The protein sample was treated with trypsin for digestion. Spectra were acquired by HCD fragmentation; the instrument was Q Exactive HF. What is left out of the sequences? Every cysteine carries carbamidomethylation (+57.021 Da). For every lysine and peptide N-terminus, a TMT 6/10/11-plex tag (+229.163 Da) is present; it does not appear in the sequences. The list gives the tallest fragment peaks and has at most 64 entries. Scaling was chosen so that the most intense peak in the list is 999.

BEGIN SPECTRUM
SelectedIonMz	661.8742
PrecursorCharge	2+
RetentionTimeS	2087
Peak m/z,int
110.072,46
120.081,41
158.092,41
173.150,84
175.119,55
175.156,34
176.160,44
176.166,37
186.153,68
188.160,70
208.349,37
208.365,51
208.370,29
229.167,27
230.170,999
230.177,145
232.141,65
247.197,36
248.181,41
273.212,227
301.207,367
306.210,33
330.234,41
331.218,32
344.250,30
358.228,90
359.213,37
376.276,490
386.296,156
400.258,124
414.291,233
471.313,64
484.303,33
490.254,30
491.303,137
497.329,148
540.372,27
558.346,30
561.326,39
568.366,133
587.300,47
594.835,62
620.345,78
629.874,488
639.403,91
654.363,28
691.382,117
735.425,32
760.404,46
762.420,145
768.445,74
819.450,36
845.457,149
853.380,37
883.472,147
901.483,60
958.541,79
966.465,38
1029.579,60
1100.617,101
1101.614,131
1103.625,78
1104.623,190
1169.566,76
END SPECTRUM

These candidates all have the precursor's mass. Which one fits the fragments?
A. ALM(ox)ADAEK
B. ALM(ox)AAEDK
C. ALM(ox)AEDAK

Choose B, ALM(ox)AAEDK. Matched fragment ions of the b and y series: 6 for A, 8 for B and 6 for C.

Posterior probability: 0.99
Fragment annotation: {"376.276": "y1", "491.303": "y2", "620.345": "y3", "691.382": "y4", "762.420": "y5", "301.207": "b1", "414.291": "b2", "561.326": "b3", "845.457": "y6-CH4SO", "958.541": "y7-CH4SO", "497.329": "b3-CH4SO", "568.366": "b4-CH4SO", "639.403": "b5-CH4SO", "768.445": "b6-CH4SO", "883.472": "b7-CH4SO", "273.212": "a1", "386.296": "a2", "629.874": "precursor-CH4SO^2+", "230.170": "tag ion"}